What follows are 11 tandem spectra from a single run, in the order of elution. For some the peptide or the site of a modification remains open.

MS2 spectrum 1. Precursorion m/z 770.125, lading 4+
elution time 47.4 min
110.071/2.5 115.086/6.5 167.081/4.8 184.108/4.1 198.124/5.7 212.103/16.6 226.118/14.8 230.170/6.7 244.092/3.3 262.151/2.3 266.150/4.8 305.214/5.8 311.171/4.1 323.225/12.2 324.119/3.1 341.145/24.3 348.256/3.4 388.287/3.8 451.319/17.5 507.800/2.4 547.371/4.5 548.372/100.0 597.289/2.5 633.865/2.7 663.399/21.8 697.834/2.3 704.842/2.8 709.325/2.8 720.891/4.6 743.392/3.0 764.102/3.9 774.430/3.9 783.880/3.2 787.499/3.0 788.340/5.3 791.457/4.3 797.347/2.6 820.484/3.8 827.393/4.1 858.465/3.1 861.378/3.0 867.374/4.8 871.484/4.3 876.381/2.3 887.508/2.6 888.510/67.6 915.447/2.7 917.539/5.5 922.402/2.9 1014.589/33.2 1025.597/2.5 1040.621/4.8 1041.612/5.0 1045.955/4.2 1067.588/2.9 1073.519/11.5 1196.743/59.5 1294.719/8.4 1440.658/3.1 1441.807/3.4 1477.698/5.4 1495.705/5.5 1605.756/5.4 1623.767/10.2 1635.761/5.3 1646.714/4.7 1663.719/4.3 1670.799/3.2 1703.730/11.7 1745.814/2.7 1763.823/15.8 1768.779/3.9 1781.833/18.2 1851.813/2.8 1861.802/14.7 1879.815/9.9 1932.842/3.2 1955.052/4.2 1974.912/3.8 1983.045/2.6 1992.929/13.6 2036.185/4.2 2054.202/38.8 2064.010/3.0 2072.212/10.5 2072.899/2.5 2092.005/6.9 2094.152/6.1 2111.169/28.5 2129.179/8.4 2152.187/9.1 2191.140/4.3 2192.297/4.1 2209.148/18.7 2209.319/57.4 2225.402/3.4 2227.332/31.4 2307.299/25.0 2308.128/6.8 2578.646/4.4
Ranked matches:
- [TMTpro]-SAPDGSNAS[Phospho]PSHTASQPNVPQDPK[TMTpro] (0.55)
- [TMTpro]-SAPDGS[Phospho]NASPSHTASQPNVPQDPK[TMTpro] (0.25)
- [TMTpro]-S[Phospho]APDGSNASPSHTASQPNVPQDPK[TMTpro] (0.10)
- [TMTpro]-SAPDGSNASPS[Phospho]HTASQPNVPQDPK[TMTpro] (0.05)
Protein's organism: Rattus norvegicus
Fragment annotation, taking the likeliest candidate: 548.372 (y2), 888.510 (y5), 341.145 (int PQD), 663.399 (y3), 1781.833 (b16-98), 451.319 (y1), 1861.802 (b16-18), 1992.929 (b18-98), 1073.519 (b9-98), 1879.815 (b16), 2092.005 (b19-98), 305.214 (cleaved tag), 1495.705 (b13-98), 788.340 (b13-18^2), 867.374 (b15-18^2), 1646.714 (b14-18), 871.484 (y5-17), 791.457 (y4), 1045.955 (b18^2), 827.393 (b15-98^2), 311.171 (int PNV), 774.430 (y4-17), 783.880 (b14-98^2), 1851.813 (a16), 915.447 (b7-18), 797.347 (b13^2), 110.071 (immonium H), 2072.899 (b18-18), 697.834 (b12-98^2), 876.381 (b15^2)

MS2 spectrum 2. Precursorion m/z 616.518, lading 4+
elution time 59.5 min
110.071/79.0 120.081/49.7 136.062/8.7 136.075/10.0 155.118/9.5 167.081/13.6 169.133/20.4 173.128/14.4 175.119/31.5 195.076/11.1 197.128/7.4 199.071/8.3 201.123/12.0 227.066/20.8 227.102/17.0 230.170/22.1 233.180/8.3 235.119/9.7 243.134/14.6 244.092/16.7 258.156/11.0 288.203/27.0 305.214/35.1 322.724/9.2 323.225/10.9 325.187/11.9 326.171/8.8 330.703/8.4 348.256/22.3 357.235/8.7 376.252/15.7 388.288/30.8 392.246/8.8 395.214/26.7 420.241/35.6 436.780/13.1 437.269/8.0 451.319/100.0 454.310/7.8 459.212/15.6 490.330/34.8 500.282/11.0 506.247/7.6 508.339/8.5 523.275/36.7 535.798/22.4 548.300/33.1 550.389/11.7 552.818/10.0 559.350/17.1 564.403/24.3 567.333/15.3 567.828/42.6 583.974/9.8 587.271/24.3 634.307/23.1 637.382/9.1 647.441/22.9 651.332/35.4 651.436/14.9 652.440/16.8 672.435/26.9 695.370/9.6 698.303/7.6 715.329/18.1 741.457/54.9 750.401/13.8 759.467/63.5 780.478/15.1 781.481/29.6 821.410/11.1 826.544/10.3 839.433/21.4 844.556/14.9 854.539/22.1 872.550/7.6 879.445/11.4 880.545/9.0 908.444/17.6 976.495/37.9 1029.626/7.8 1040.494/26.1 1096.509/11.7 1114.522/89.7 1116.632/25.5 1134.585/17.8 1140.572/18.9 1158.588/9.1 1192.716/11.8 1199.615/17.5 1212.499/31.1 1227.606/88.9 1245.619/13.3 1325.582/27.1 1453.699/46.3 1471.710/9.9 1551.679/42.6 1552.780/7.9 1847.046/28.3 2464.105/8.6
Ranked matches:
- [TMTpro]-DQFGSS[Phospho]HS[Phospho]LPEVQQHM[Oxidation]R (0.65)
- [TMTpro]-DQFGS[Phospho]SHS[Phospho]LPEVQQHM[Oxidation]R (0.30)
Protein's organism: Rattus norvegicus
Fragment annotation, taking the likeliest candidate: 110.071 (immonium H), 120.081 (immonium F), 1551.679 (b11-98), 976.495 (y8-64), 523.275 (y4-64), 420.241 (b1), 651.332 (y5-64), 305.214 (cleaved tag), 548.300 (b2), 175.119 (y1), 1212.499 (b8-98), 1325.582 (b9-98), 395.214 (y3-64), 1040.494 (y8), 587.271 (y4), 715.329 (y5), 908.444 (b6-98), 459.212 (y3), 750.401 (y6-64), 879.445 (y7-64), 821.410 (b5-18), 258.156 (y2-64), 695.370 (b3), 326.171 (int PEV), 392.246 (a1), 698.303 (y5-17)

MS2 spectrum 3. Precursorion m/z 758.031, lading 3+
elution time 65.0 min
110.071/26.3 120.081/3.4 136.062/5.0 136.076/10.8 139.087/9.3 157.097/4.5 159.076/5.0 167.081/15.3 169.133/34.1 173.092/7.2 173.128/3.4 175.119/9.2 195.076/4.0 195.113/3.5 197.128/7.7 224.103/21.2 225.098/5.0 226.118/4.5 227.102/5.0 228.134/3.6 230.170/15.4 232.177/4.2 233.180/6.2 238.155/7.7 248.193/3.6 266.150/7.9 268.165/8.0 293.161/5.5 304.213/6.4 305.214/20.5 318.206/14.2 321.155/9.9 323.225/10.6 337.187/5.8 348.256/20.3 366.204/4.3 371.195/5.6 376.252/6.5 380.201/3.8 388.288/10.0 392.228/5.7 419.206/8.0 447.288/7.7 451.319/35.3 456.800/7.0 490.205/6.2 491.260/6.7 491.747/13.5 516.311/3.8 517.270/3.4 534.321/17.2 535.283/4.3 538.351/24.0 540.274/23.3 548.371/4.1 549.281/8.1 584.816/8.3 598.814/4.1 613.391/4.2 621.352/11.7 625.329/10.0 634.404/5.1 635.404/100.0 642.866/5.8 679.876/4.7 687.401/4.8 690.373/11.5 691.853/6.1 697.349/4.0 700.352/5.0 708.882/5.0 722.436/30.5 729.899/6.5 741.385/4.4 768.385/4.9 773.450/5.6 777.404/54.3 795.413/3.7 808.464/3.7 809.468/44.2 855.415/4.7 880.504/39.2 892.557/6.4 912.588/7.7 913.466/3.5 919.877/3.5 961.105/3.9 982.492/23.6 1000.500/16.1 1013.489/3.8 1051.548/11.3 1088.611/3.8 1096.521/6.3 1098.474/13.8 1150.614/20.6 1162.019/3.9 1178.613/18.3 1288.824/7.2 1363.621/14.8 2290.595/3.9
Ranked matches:
- [TMTpro]-AASSSS[Phospho]PGS[Phospho]PVASSPSK[TMTpro] (0.70)
- [TMTpro]-AASSS[Phospho]SPGS[Phospho]PVASSPSK[TMTpro] (0.25)
Protein's organism: Rattus norvegicus
Fragment annotation, taking the likeliest candidate: 635.404 (y3), 777.404 (b6-98), 809.468 (y5), 880.504 (y6), 451.319 (y1), 722.436 (y4), 538.351 (y2), 305.214 (cleaved tag), 348.256 (a1), 534.321 (b3), 318.206 (y3^2), 1098.474 (b9-98), 621.352 (b4), 690.373 (b5-18), 268.165 (int PVA), 447.288 (b2), 376.252 (b1), 516.311 (b3-18)

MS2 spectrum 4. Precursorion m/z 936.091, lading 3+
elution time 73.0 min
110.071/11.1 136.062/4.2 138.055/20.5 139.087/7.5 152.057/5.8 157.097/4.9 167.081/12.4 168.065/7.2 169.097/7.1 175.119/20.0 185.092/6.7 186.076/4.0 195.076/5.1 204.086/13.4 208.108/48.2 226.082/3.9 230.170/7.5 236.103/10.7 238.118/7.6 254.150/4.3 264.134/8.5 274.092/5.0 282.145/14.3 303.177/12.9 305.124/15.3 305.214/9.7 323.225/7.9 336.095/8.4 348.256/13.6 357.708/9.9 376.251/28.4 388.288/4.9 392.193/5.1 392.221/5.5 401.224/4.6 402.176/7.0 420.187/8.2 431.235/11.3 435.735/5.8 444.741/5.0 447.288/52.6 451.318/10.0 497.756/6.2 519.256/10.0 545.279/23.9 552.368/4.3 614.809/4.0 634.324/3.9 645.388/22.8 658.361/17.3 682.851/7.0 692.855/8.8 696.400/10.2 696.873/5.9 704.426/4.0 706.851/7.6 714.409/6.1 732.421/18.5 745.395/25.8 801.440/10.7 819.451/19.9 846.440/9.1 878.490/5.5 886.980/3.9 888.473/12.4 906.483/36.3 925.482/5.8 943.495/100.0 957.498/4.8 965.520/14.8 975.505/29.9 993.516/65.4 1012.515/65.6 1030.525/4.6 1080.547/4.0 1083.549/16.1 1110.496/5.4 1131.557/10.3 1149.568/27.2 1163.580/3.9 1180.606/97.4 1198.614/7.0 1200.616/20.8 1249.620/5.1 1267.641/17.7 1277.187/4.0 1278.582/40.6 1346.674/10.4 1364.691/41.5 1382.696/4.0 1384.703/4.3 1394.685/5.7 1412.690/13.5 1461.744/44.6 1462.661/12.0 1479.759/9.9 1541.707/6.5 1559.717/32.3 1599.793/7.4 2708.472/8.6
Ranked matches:
- [TMTpro]-AAPTSSSSSS[Phospho]PPSPAS[Phospho]PTSLNQGAR (0.99)
Matched intensity: 71%
Cleavages seen: 20 of 24
Protein's organism: Rattus norvegicus
Stretches of unproven order: P3-T4, P12-S13, P14-A15, G23-A24
Fragment annotation: 943.495 (y9), 1180.606 (y12-98), 1012.515 (y10-98), 993.516 (b8), 447.288 (b2), 1461.744 (y15-98), 1364.691 (y14-98), 1278.582 (y12), 906.483 (b7), 1559.717 (y15), 975.505 (b8-18), 376.251 (b1), 1149.568 (b10-98), 745.395 (y7), 545.279 (y5), 645.388 (b4), 175.119 (y1), 819.451 (b6), 732.421 (b5), 1267.641 (y13-98), 658.361 (y6), 1083.549 (y11-98), 965.520 (a8), 282.145 (int PPS), 348.256 (a1), 303.177 (y3), 167.081 (int PS-18), 888.473 (b7-18), 1462.661 (y14), 431.235 (y4), 801.440 (b6-18), 305.214 (cleaved tag), 846.440 (y8), 264.134 (int PPS-18), 336.095 (int PAS[Phospho]), 169.097 (int AP), 682.851 (y14-98^2), 185.092 (int PS), 1541.707 (y15-18), 714.409 (b5-18), 925.482 (y9-18), 878.490 (a7), 1110.496 (y10), 157.097 (int PS-28), 704.426 (a5), 1080.547 (b9), 634.324 (y13-98^2)

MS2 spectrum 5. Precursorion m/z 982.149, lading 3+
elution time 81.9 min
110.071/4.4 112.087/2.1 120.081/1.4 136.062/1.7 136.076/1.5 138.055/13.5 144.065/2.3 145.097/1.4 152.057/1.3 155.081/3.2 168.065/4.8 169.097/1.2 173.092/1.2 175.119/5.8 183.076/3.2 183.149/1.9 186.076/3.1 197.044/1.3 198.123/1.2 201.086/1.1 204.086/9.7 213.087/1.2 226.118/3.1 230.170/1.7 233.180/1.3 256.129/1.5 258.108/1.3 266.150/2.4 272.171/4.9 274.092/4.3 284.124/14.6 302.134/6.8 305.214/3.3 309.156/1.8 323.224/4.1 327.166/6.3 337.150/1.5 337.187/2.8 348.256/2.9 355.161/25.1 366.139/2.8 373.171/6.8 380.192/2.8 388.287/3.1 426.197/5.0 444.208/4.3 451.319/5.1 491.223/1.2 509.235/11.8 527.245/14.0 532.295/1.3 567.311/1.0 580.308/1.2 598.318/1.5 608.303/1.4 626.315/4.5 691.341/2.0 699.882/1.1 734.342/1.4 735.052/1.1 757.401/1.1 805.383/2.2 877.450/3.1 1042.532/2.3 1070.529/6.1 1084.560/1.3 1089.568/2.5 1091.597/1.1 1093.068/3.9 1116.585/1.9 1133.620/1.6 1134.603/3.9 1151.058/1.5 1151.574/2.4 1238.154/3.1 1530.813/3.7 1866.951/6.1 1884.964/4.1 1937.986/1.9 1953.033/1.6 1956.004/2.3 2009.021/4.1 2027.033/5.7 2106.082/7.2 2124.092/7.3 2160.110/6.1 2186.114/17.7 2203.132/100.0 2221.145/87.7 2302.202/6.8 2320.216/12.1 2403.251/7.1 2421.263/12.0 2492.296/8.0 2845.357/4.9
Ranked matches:
- [Acetyl]-SATAATVPPAAPAGEGGPPAPPPNLT[Phospho]SNRR (0.70)
- [Acetyl]-SATAATVPPAAPAGEGGPPAPPPNLTS[Phospho]NRR (0.15)
Protein's organism: Rattus norvegicus
Fragment annotation, taking the likeliest candidate: 2203.132 (y23-98), 355.161 (b4-18), 284.124 (b3-18), 527.245 (b6-18), 2106.082 (y22-98), 2403.251 (y25-98), 302.134 (b3), 2302.202 (y24-98), 373.171 (b4), 1866.951 (y19-98), 175.119 (y1), 426.197 (b5-18), 626.315 (b7-18), 444.208 (b5), 2009.021 (y21-98), 155.081 (int GP), 183.076 (b2-18), 226.118 (int PAG), 337.187 (int PPAA), 266.150 (int PPA), 112.087 (immonium R-17), 691.341 (y12-18^2), 1937.986 (y20-98), 309.156 (int PPN), 1133.620 (y10-98), 1151.058 (y23^2), 532.295 (y4), 258.108 (int AGE), 173.092 (a2), 169.097 (int PA), 201.086 (b2), 699.882 (y13-98^2), 567.311 (y10-98^2)

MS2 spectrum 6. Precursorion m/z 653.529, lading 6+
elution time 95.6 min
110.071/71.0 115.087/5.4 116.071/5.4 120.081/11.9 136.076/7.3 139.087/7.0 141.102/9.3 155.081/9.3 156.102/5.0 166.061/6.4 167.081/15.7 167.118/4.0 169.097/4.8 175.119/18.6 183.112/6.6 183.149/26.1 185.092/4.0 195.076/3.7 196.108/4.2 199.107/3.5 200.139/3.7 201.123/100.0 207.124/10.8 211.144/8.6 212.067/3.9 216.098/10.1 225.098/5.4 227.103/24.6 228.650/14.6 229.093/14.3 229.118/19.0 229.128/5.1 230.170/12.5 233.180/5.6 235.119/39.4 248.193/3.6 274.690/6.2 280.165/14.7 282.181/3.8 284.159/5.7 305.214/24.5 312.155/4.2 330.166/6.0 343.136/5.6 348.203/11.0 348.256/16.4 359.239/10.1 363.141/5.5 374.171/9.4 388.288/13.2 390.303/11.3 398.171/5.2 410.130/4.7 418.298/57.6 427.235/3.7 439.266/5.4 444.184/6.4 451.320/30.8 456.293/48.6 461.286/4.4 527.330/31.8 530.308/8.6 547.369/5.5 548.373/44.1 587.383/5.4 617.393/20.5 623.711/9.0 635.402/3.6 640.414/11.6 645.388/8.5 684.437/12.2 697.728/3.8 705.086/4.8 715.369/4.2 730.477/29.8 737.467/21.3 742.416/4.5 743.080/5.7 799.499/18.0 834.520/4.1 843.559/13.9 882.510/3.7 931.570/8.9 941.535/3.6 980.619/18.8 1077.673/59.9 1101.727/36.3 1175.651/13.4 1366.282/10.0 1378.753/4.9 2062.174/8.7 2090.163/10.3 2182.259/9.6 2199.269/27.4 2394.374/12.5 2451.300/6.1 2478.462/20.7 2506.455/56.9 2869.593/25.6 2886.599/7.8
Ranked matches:
- [TMTpro]-LPPGK[TMTpro]PGVGDVSRPFSPPIHSSS[Phospho]PPPIAPLAR (0.50)
- [TMTpro]-LPPGK[TMTpro]PGVGDVSRPFSPPIHSS[Phospho]SPPPIAPLAR (0.15)
- [TMTpro]-LPPGK[TMTpro]PGVGDVSRPFS[Phospho]PPIHSSSPPPIAPLAR (0.15)
- [TMTpro]-LPPGK[TMTpro]PGVGDVS[Phospho]RPFSPPIHSSSPPPIAPLAR (0.05)
Fragment annotation, taking the likeliest candidate: 110.071 (immonium H), 418.298 (b1), 456.293 (y4), 1101.727 (b5), 527.330 (y5), 305.214 (cleaved tag), 737.467 (y7), 175.119 (y1), 228.650 (y4^2), 2394.374 (b18), 684.437 (int PPGK[TMTpro]), 120.081 (immonium F), 640.414 (y6), 390.303 (a1), 348.203 (int PIH), 359.239 (y3), 1366.282 (b21^2), 2182.259 (b16-18), 623.711 (b13^3), 931.570 (y9), 587.383 (int PGK[TMTpro]), 439.266 (y4-17), 229.128 (y2-17), 705.086 (b15^3), 834.520 (y8), 282.181 (int PIA)

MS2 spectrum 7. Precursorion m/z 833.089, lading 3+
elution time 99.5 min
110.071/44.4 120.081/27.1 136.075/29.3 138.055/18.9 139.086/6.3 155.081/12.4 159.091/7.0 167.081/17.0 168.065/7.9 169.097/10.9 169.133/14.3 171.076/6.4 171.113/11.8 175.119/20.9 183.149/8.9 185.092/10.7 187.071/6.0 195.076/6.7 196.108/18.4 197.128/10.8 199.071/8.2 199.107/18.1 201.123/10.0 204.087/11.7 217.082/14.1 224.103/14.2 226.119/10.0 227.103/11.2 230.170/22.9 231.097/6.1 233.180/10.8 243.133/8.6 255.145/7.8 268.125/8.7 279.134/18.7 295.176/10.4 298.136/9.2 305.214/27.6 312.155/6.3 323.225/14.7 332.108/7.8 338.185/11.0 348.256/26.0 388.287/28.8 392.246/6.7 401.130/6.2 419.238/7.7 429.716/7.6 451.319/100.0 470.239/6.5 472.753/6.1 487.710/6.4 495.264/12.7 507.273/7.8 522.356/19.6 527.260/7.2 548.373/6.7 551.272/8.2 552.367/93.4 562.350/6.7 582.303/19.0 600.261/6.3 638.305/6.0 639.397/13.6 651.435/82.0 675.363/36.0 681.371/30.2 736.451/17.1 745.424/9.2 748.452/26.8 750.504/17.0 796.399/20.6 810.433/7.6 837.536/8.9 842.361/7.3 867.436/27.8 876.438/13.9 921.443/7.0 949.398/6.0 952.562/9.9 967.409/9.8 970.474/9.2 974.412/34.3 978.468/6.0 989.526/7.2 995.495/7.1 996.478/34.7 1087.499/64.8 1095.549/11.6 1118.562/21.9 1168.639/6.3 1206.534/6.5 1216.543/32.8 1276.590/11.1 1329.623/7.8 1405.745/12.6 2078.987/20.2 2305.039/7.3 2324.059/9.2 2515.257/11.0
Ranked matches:
- [TMTpro]-SDS[Phospho]VSNLELSEDSVVTK[TMTpro] (0.98)
Matched intensity: 36%
Cleavages seen: 12 of 16
Stretches of unproven order: S3-N6, S10-E11
Fragment annotation: 451.319 (y1), 552.367 (y2), 651.435 (y3), 1087.499 (b7), 675.363 (b4-98), 974.412 (b6), 1216.543 (b8), 305.214 (cleaved tag), 1118.562 (b8-98), 750.504 (y4), 876.438 (b6-98), 952.562 (y6), 837.536 (y5), 507.273 (b2), 1329.623 (b9), 332.108 (int SED), 842.361 (b5-18), 989.526 (b7-98), 392.246 (b1), 1168.639 (y8)

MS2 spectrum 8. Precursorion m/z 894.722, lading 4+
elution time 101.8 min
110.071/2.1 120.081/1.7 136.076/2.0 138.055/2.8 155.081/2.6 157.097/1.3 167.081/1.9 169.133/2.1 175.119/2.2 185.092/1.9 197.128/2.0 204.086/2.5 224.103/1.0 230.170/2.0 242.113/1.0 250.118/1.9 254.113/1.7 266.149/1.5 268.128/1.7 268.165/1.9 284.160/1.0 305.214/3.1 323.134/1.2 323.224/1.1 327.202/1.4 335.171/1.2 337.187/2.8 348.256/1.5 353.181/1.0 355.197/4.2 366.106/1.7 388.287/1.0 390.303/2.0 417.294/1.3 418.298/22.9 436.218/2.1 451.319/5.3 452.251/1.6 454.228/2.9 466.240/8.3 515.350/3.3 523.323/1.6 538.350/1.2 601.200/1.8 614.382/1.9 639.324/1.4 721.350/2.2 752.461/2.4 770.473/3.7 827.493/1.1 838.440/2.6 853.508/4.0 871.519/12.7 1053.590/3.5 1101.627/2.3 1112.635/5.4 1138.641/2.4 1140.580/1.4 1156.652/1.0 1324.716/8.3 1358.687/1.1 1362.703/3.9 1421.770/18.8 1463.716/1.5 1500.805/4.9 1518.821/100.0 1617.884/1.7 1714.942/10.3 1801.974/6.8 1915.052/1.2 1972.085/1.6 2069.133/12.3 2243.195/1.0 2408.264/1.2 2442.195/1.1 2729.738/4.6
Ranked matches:
- [TMTpro]-LPPASTPTSPSS[Phospho]PGLSPVPPPDK[TMTpro]VDGFSR (0.70)
- [TMTpro]-LPPASTPTSPS[Phospho]SPGLSPVPPPDK[TMTpro]VDGFSR (0.15)
- [TMTpro]-LPPASTPTS[Phospho]PSSPGLSPVPPPDK[TMTpro]VDGFSR (0.10)
Protein's organism: Rattus norvegicus
Fragment annotation, taking the likeliest candidate: 1518.821 (y11), 418.298 (b1), 1421.770 (y10), 871.519 (b6), 2069.133 (y17), 1714.942 (y13), 466.240 (y4), 1324.716 (y9), 1801.974 (y14), 1112.635 (y7), 1500.805 (y11-18), 355.197 (int PGLS), 853.508 (b6-18), 770.473 (b5), 515.350 (b2), 305.214 (cleaved tag), 454.228 (int PPAST), 155.081 (int PG), 1138.641 (b9-18), 752.461 (b5-18), 175.119 (y1), 169.133 (int PV-28), 197.128 (int PV), 390.303 (a1), 185.092 (int SP), 167.081 (int SP-18), 268.165 (int PGL), 1617.884 (y12), 120.081 (immonium F), 1972.085 (y16), 452.251 (int PGLSP), 266.149 (int PPA), 157.097 (int SP-28), 1915.052 (y15), 284.160 (int SPV), 353.181 (int PPAS), 1156.652 (b9)

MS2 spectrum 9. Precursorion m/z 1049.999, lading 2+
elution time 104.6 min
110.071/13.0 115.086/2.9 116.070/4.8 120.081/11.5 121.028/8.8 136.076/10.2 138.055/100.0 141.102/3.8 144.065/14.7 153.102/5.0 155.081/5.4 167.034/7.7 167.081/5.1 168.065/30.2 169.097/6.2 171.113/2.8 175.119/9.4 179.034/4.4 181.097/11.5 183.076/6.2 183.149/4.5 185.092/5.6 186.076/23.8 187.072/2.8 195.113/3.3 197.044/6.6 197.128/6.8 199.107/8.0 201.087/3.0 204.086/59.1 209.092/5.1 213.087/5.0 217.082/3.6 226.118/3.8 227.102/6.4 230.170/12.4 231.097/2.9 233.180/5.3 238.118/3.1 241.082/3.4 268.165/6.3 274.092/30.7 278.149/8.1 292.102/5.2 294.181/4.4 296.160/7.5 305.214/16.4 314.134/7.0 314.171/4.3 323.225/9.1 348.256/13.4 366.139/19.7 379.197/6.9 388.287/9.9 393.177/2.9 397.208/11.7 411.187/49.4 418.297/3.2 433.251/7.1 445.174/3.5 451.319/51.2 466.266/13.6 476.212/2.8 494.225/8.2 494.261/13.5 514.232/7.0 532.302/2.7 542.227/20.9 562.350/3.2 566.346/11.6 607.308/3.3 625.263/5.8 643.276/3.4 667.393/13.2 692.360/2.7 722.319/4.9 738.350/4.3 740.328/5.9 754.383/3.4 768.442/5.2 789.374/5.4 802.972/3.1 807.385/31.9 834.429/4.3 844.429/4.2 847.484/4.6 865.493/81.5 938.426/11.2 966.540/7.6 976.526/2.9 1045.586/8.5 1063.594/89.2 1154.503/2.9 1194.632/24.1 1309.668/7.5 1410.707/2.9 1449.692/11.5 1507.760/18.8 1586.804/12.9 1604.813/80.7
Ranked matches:
- [Acetyl]-SALT[Phospho]PPTDMPTPTTDK[TMTpro] (0.98)
Matched intensity: 53%
Cleavages seen: 14 of 15
Protein's organism: Rattus norvegicus
Stretches of unproven order: S1-A2
Fragment annotation: 1063.594 (y7), 865.493 (y5), 1604.813 (y12), 451.319 (y1), 411.187 (int PPTD), 807.385 (b8-98), 1194.632 (y8), 542.227 (int PPTDM), 366.139 (int ALT[Phospho]), 1507.760 (y11), 305.214 (cleaved tag), 494.261 (b5-98), 667.393 (y3), 1586.804 (y12-18), 397.208 (b4-98), 566.346 (y2), 181.097 (int PT-18), 938.426 (b9-98), 1045.586 (y7-18), 199.107 (int PT), 966.540 (y6), 1309.668 (y9), 296.160 (b3-18), 314.134 (int PTD), 183.076 (b2-18), 768.442 (y4), 847.484 (y5-18), 314.171 (b3), 844.429 (y13-98^2), 217.082 (int TD), 445.174 (int PTDM), 754.383 (y11^2), 643.276 (int PTDMPT), 195.113 (int PP), 201.087 (b2), 1410.707 (y10), 171.113 (int PT-28), 692.360 (b7-98)

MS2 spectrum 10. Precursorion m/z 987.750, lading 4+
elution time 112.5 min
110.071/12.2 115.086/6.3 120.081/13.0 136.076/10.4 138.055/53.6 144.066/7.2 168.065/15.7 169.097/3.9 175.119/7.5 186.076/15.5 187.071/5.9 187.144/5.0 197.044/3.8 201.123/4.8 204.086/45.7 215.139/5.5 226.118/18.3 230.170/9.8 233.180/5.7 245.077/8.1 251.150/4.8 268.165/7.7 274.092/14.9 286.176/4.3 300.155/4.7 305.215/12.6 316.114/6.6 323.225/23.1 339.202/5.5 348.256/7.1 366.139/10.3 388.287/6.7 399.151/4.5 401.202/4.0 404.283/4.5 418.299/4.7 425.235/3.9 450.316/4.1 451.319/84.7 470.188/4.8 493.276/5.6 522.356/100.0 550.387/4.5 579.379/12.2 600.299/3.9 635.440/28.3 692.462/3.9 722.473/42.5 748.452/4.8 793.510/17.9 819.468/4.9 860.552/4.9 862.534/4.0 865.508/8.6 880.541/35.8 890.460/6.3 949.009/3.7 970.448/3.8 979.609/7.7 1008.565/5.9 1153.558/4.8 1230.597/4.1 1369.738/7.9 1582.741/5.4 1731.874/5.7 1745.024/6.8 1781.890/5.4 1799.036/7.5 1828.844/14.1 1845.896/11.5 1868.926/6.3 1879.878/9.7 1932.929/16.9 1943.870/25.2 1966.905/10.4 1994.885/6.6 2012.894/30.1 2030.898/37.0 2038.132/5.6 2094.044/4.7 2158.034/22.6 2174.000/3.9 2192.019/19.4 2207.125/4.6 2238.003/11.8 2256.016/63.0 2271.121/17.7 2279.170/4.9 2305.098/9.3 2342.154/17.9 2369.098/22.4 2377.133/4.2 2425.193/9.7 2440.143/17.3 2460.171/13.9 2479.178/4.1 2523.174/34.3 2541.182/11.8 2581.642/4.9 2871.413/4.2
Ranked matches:
- [TMTpro]-HLSNVSSTGS[Phospho]IDM[Oxidation]VDSPQLATLADEVSASLAK[TMTpro] (0.30)
- [TMTpro]-HLSNVS[Phospho]STGSIDM[Oxidation]VDSPQLATLADEVSASLAK[TMTpro] (0.25)
- [TMTpro]-HLSNVSS[Phospho]TGSIDM[Oxidation]VDSPQLATLADEVSASLAK[TMTpro] (0.25)
- [TMTpro]-HLSNVSST[Phospho]GSIDM[Oxidation]VDSPQLATLADEVSASLAK[TMTpro] (0.10)
Fragment annotation, taking the likeliest candidate: 522.356 (y2), 451.319 (y1), 2256.016 (b18), 722.473 (y4), 2030.898 (b16), 880.541 (y6), 2523.174 (b21-18), 2012.894 (b16-18), 635.440 (y3), 1943.870 (b15), 2158.034 (b18-98), 2369.098 (b19), 2192.019 (b18-64), 226.118 (int PQ), 2342.154 (b20-98), 793.510 (y5), 2271.121 (b19-98), 2440.143 (b20), 1932.929 (b16-98), 1828.844 (b14), 305.215 (cleaved tag), 110.071 (immonium H), 2541.182 (b21), 2238.003 (b18-18), 1845.896 (b15-98), 1966.905 (b16-64), 1879.878 (b15-64), 2305.098 (b19-64), 245.077 (int DE), 1369.738 (b11-98), 268.165 (int LAT-18), 979.609 (y7), 316.114 (int ADE), 187.071 (int AD), 215.139 (int TL), 339.202 (int PQL), 1582.741 (b12), 187.144 (int TL-28), 201.123 (int LS), 300.155 (int LAD), 286.176 (int LAT), 2871.413 (b25-98), 401.202 (int TLAD), 862.534 (y6-18)

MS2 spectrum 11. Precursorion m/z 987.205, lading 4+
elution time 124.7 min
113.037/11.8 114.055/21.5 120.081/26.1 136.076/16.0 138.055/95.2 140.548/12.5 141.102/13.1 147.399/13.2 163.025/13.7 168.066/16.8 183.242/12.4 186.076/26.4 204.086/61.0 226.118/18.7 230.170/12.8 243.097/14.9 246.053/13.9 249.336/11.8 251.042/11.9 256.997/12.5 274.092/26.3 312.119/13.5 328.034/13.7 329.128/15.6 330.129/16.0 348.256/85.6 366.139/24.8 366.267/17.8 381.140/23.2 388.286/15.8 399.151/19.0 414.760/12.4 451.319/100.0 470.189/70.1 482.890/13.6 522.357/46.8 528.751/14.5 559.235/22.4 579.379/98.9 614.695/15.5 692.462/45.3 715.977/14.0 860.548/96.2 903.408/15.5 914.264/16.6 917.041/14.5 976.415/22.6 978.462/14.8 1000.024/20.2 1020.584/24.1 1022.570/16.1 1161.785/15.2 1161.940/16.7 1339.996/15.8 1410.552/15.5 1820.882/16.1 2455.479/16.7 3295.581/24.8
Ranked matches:
- [Acetyl]-AESSAATQS[Phospho]PSVSSSSSGAEPSTLGGGGGSPGAC[Carbamidomethyl]PALGAK[TMTpro] (0.65)
- [Acetyl]-AESSAATQSPSVSSSSSGAEPSTLGGGGGS[Phospho]PGAC[Carbamidomethyl]PALGAK[TMTpro] (0.05)
Fragment annotation, taking the likeliest candidate: 451.319 (y1), 579.379 (y3), 860.548 (y6), 470.189 (b5-18), 522.357 (y2), 692.462 (y4), 1020.584 (y7), 559.235 (b6), 114.055 (b1), 399.151 (b4-18), 226.118 (int PGA), 330.129 (b3), 329.128 (int AC[Carbamidomethyl]P), 243.097 (b2), 312.119 (b3-18)

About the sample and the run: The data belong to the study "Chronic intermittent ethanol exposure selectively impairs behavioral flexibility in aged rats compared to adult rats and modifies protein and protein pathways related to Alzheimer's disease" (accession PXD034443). Sampled organism(s): Rattus norvegicus. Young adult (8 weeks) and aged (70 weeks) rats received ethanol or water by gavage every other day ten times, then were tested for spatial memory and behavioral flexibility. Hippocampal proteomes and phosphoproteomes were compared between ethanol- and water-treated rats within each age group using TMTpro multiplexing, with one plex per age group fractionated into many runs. Sample conditions: material: hippocampus; time: aged (70 weeks old at start); extract: phosphopeptide enrichment; tmt mix: ethanol gavage and water gavage rats; fraction: 4. The proteins underwent trypsin digestion. Mass spectrometer used: Q Exactive HF.